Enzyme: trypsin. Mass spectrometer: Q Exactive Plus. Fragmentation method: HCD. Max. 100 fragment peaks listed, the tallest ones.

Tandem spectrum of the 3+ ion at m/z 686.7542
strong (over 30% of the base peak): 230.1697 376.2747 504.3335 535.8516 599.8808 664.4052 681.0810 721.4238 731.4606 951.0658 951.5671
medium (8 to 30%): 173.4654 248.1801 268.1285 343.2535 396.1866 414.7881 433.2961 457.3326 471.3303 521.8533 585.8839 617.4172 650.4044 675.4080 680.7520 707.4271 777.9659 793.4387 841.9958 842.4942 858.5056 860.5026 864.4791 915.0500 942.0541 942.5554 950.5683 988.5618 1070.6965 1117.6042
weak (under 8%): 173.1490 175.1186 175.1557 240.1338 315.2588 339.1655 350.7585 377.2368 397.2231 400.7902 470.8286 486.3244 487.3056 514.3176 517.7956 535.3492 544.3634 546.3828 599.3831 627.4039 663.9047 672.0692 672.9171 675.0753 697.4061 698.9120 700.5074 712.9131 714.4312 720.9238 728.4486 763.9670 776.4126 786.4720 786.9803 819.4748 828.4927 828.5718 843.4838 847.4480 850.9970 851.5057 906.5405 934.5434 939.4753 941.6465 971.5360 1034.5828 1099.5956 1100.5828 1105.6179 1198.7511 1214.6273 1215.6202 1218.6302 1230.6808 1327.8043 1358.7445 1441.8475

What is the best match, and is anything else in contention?
(tmt)-IK(tmt)QLEQENLQK(tmt)
Probability correct: 0.99

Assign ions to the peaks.
prec-NH3+++ (681.0810) | b8++ (721.4238) | cleaved tag (230.1697) | y2 (504.3335) | b5++ (535.8516) | y1 (376.2747) | b7++ (664.4052) | y4 (731.4606) | b6++ (599.8808) | prec-H2O+++ (680.7520) | b9++ (777.9659) | y3 (617.4172) | y5 (860.5026) | b3++ (414.7881) | b4++ (471.3303) | y5-H2O (842.4942) | y6 (988.5618) | y7 (1117.6042) | b10++ (841.9958) | y10++ (858.5056) | b1 (343.2535) | b5 (1070.6965) | a1 (315.2588) | b2++ (350.7585) | y2-NH3 (487.3056) | b8-NH3++ (712.9131) | y6-NH3 (971.5360) | y5-NH3 (843.4838) | b3 (828.5718) | b4 (941.6465) | b2 (700.5074) | b7 (1327.8043) | y4-NH3 (714.4312) | b6 (1198.7511) | y8 (1230.6808) | y2-H2O (486.3244) | y7-NH3 (1100.5828) | b8 (1441.8475) | y7-H2O (1099.5956) | internal K(tmt)QLE (728.4486) | y9 (1358.7445)